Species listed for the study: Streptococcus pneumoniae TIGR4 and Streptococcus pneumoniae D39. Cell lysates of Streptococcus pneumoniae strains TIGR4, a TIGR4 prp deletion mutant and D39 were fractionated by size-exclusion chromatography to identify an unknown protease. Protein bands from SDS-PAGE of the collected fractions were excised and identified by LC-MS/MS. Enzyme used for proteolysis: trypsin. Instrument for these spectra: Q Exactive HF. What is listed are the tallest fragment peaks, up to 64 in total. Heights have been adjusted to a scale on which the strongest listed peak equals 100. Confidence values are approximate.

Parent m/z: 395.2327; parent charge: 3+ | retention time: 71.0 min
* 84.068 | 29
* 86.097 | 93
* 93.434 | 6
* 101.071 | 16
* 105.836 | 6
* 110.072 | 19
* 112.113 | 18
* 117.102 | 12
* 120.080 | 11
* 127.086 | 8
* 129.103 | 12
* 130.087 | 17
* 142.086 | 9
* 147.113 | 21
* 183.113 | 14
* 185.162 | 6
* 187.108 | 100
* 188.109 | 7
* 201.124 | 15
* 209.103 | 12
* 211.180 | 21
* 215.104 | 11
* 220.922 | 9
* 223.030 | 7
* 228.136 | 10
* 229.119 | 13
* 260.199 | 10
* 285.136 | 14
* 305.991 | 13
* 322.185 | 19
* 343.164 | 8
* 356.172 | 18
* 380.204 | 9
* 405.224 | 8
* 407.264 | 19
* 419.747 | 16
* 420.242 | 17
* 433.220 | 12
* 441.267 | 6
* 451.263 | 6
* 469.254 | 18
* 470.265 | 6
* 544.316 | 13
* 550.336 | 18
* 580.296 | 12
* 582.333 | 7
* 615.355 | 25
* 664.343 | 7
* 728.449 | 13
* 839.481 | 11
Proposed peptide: LDVQIAHFLK [99%]
Molecular formula: C56H90N14O14
Matched intensity: 49%
Backbone bonds with an ion: 7 of 9
From protein: DUF4231 domain-containing protein (SPD_1729, A0A0H2ZND7)
Position in protein: 12-21
Species: Streptococcus pneumoniae
Observed mass: 1182.676 Da
Order not shown by the fragments: L1-D2, V3-Q4
Labelled peaks:
ion	m/z
Imm-L/I	86.097
y5	615.355
y1	147.113
Imm-H	110.072
int. IAH	322.185
y3	407.264
int. AHF	356.172
int. IAHF	469.254
y7-NH3(2+)	420.242
y1-NH3	130.087
Imm-Q	101.071
a2	201.124
y6	728.449
b2	229.119
y4	544.316
y1-H2O	129.103
y7-NH3	839.481
Imm-F	120.080
y2	260.199
b7-H2O(2+)	380.204
int. DVQ	343.164